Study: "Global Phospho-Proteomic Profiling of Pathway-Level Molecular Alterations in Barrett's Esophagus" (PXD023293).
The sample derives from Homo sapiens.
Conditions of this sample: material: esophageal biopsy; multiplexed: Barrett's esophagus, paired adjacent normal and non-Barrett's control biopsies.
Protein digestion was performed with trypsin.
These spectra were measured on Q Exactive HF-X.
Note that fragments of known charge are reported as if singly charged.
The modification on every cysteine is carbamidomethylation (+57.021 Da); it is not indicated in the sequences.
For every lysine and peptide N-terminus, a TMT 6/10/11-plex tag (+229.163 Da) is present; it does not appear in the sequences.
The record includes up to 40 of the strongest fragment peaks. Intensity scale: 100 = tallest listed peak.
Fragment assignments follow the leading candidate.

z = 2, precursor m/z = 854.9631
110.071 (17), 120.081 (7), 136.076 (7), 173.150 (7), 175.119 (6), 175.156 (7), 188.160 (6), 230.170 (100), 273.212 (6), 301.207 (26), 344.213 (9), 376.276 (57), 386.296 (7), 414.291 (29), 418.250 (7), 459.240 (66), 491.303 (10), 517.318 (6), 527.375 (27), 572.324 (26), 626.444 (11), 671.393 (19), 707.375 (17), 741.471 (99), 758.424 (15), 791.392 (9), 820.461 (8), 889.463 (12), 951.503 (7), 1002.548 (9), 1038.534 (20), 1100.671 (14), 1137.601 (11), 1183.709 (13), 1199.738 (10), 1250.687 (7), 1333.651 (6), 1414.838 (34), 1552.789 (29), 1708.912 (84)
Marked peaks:
y1 376.276
y2 491.303
y4 707.375
y5 820.461
y6 951.503
y7 1038.534
y8 1137.601
y9 1250.687
b1 344.213
b2 459.240
b3 572.324
b4 671.393
b5 758.424
b6 889.463
b7 1002.548
b10 1333.651
p 1708.912
whole tag 230.170
Best candidate: NDIVSMISEDK 99%
Molecular formula: C67[13C]8H127N15[15N]2O25S
Precursor error: -0.1 ppm
Intensity explained: 56%
Source protein: Gastric triacylglycerol lipase (LIPF, P07098)
Location: 387-397
Observed mass: 1707.912 Da
Peptide ends: one end was not made by the enzyme
Stretches of unproven order: S8-E9